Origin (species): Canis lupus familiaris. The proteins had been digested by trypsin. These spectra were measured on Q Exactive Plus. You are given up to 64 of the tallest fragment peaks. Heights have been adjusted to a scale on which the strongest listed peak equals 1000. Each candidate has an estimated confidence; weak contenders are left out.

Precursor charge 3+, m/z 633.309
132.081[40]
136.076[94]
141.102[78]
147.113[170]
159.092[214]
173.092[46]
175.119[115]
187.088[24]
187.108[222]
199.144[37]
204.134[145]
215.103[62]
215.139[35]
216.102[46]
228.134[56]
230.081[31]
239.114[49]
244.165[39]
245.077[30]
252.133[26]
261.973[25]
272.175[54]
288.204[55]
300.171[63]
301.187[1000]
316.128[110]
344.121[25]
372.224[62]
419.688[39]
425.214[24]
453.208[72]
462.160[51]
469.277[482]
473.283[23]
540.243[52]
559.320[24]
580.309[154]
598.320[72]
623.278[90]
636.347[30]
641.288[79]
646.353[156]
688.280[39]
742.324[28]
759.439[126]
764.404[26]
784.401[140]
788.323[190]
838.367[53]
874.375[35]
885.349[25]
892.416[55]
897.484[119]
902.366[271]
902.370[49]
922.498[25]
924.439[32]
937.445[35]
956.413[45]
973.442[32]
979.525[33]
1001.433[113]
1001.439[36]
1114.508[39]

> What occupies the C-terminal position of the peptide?
K = lysine.

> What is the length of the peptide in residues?
The peptide is 17 residues long.

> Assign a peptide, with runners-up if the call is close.
DVTHSTM[Oxidation]NVLWEPAPGK (0.99)

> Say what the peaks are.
[(147.11, "y1"), (204.13, "y2"), (301.19, "y3"), (372.22, "y4"), (469.28, "y5"), (598.32, "y6"), (784.40, "y7"), (897.48, "y8"), (215.10, "b2"), (453.21, "b4"), (540.24, "b5"), (641.29, "b6"), (788.32, "b7"), (902.37, "b8"), (1001.43, "b9"), (580.31, "y6-H2O"), (979.53, "y9-NH3"), (623.28, "b6-H2O"), (838.37, "b8-CH4SO"), (885.35, "b8-NH3"), (187.11, "a2"), (425.21, "a4"), (874.38, "a8"), (973.44, "a9"), (239.11, "internal TH"), (272.18, "internal LW-CO"), (300.17, "internal LW"), (316.13, "internal WE"), (159.09, "imm. W")]
Probable co-eluting peptide: DGNGYISAAELR [z=2] - y1 175.12, y2 288.20, b4 344.12, y5 559.32, y6 646.35, y7 759.44, y8 922.50